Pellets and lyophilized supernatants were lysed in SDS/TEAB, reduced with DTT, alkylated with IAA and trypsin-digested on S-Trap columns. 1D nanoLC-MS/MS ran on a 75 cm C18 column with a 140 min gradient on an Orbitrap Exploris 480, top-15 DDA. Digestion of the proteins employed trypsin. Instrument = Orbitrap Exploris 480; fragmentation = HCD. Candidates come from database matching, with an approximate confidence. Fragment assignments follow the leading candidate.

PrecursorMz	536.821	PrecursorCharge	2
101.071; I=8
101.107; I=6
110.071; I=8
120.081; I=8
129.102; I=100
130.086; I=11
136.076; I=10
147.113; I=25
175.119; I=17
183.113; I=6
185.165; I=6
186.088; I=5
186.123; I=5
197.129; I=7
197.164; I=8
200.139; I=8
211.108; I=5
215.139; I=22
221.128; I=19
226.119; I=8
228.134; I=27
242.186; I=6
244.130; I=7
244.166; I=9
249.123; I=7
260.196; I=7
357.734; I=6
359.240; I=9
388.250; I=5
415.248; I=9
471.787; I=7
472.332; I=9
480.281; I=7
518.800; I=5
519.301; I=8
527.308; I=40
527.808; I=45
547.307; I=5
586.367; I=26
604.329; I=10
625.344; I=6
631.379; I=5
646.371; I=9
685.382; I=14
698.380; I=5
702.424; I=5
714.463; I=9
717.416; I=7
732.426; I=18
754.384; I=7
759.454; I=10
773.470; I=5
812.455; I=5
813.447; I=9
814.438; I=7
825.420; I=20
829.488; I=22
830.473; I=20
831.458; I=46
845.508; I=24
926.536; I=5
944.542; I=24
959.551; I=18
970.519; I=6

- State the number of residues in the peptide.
  9 residues long.

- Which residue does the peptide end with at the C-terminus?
  It is lysine (K).

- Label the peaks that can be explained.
  101.071 [imm. Q], 101.107 [a1], 129.102 [y1-H2O], 130.086 [y1-NH3], 147.113 [y1], 242.186 [b2], 260.196 [y2], 388.250 [y3], 527.808 [precursor-H2O²⁺], 604.329 [y5], 685.382 [b6], 717.416 [y6], 813.447 [b7], 814.438 [y7-NH3], 831.458 [y7], 926.536 [b8], 944.542 [y8]

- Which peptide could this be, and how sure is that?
  KINLTDQLK (confidence 99%)
Likely also present: ELDKNLALR (2+), giving 175.119 [y1], 359.240 [y3], 586.367 [y5], 714.463 [y6], 829.488 [y7]